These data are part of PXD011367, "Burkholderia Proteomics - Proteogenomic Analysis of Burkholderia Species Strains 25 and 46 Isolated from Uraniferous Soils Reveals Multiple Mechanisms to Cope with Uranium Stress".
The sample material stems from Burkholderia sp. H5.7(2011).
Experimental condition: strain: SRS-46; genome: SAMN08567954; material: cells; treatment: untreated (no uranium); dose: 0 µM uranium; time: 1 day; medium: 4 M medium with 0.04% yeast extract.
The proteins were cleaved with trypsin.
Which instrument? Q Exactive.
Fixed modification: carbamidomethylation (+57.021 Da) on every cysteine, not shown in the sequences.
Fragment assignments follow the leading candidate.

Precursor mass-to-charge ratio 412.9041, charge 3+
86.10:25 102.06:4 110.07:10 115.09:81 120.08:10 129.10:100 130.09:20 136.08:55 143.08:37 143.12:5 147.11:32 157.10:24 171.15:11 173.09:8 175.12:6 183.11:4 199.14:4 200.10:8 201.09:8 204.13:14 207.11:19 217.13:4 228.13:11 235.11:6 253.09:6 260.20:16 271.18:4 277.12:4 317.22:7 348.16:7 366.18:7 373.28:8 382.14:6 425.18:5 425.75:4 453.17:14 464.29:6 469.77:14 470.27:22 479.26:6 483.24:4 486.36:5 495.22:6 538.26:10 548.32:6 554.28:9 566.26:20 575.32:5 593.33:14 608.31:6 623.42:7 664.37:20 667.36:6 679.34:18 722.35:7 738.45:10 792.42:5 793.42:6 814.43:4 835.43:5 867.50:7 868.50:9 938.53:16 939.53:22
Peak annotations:
y1 +K	147.11
y2 +L	260.20
y3 +I	373.28
y4 +I	486.36
y5 +H	623.42
y6 +D	738.45
y7 +E	867.50
y8 +A	938.53
y8++	469.77
b2 +AA	143.08
b3 +G	200.10
y1-H2O	129.10
y1-NH3	130.09
a2	115.09
internal-AGV	228.13
internal-DHI	366.18
internal-EDH	382.14
internal-AEDH	453.17
internal-DHII	479.26
internal-EDHI	495.22
immonium L/I	86.10
immonium E	102.06
immonium H	110.07
Likeliest peptide: AAGVAEDHIILK
ID confidence: 0.99
Modifications: none | Theoretical neutral mass: 1235.6874 Da | Intensity explained: 52% | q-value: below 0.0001 | Precursor neutral mass: 1235.690 Da | Stretches of unproven order: none